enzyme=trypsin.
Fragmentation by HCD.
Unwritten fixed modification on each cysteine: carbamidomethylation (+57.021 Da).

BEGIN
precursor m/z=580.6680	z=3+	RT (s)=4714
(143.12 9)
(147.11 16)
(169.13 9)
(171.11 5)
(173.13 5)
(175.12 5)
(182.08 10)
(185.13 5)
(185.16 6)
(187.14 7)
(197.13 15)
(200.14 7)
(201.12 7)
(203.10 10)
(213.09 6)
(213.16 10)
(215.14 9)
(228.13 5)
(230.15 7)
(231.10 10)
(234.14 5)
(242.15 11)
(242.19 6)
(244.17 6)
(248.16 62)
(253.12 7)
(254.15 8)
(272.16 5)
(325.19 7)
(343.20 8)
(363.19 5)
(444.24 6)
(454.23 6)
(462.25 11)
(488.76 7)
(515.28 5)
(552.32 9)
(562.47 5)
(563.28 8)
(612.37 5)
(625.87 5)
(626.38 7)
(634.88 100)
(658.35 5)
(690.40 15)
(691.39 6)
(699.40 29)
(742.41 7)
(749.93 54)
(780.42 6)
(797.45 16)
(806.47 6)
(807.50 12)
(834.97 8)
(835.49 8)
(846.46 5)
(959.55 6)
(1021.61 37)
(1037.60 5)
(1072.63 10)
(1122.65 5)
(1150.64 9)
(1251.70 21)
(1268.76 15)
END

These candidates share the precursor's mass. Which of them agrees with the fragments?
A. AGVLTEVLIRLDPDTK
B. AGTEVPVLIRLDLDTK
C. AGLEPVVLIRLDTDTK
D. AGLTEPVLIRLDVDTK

Answer: D

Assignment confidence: 0.99
Explained peaks: y11²⁺ 634.88; y2 248.16; y13²⁺ 749.93; y12²⁺ 699.40; b15²⁺ 797.45; y1 147.11; PV internal 197.13; y12-H2O²⁺ 690.40; y11 1268.76; y4 462.25; b3 242.15; VL internal 213.16; y9 1072.63; TE internal 231.10; TE-CO internal 203.10; PV-CO internal 169.13; GL-CO internal 143.12; LT internal 215.14; b4 343.20; y15²⁺ 834.97; GLT-H2O internal 254.15; y2-H2O 230.15; b4-H2O 325.19; LT-CO internal 187.14; y4-H2O 444.24; y8 959.55; VL-CO internal 185.16; b5-H2O 454.23; y14²⁺ 806.47; TE-H2O internal 213.09; y3 363.19; GL internal 171.11; y7 846.46; GLT internal 272.16; y11-H2O²⁺ 625.87